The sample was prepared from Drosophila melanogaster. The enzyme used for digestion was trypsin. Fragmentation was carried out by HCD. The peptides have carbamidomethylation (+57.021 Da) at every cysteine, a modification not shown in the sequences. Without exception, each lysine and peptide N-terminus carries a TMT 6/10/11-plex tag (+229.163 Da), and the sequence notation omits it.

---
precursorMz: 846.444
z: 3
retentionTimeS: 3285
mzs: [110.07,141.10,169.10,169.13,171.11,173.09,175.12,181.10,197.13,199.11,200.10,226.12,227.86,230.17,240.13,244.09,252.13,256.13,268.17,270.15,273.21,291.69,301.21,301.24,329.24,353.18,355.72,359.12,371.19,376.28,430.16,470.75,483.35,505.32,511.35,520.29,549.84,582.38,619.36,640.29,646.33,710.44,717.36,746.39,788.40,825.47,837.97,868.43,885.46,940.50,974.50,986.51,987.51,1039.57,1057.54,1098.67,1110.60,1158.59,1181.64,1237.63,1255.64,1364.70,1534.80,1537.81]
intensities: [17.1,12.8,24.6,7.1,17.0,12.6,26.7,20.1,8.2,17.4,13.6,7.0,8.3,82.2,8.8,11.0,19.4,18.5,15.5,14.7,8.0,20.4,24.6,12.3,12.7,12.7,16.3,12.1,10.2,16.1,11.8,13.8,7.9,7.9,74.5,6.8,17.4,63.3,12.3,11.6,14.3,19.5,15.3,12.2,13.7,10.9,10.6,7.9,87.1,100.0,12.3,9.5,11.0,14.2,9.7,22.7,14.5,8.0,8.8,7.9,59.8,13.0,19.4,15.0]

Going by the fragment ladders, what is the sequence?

A precursor at m/z 846.444 with charge 3+ means a neutral mass of 2536.310 Da.

y-ion series, C-terminus onward, starting at 19.018 (water plus a proton):
y1 175.12: +156.10 = R
y(n) 646.33: +471.21 = an open gap
y(n) 717.36: +71.03 = A
y(n) 788.40: +71.04 = A
y(n) 885.46: +97.06 = P
y(n) 986.51: +101.05 = T
y(n) 1057.54: +71.03 = A
y(n) 1158.59: +101.05 = T
y(n) 1255.64: +97.05 = P
The gap from the last y ion to the whole peptide (MH+) is 1281.68, which corresponds to an open gap

Reading the b ions from the N-terminus, with a proton (1.007) as the start:
b1 301.21: +300.20 = A with the terminal +229.16
b3 511.35: +210.14 = a gap that may be L/I + P (this step gives no order)
b4 582.38: +71.03 = A
b5 710.44: +128.06 = Q
b6 825.47: +115.03 = D
b7 940.50: +115.03 = D
b8 1039.57: +99.07 = V
b9 1110.60: +71.03 = A
b10 1181.64: +71.04 = A

Joining the ladders at b 1181.64 and y 1255.64: 101.04 = T

Sequence with mass gaps: A{210.14}AQDDVAATPTATPAA{471.21}R.

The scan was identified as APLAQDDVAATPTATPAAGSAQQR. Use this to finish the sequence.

The gap of 210.14 is PL, calculated 210.137.
The gap of 471.21 is GSAQQ, calculated 471.208.
Calculated mass 2536.308 Da; observed 2536.310 Da.

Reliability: 99%
Identified fragments:
  940.50 b7
  885.46 y9
  230.17 tag ion
  511.35 b3
  582.38 b4
  1255.64 y13
  175.12 y1
  301.21 b1
  169.10 int PA
  181.10 int TP-H2O
  710.44 b5
  252.13 int ATP-H2O
  1534.80 b14-NH3
  199.11 int TP
  171.11 int VA
  717.36 y7
  270.15 int ATP
  1110.60 b9
  646.33 y6
  1039.57 b8
  788.40 y8
  200.10 int AQ
  141.10 int PA-CO
  173.09 int AT
  359.12 int QDD
  430.16 int AQDD
  640.29 int PLAQDD
  244.09 int QD
  987.51 y10 isotope
  825.47 b6
  371.19 int ATPT
  1057.54 y11
  986.51 y10
  240.13 int PAA
  1181.64 b10
  1158.59 y12
  273.21 a1
  1237.63 y13-H2O
  483.35 a3
  868.43 y9-NH3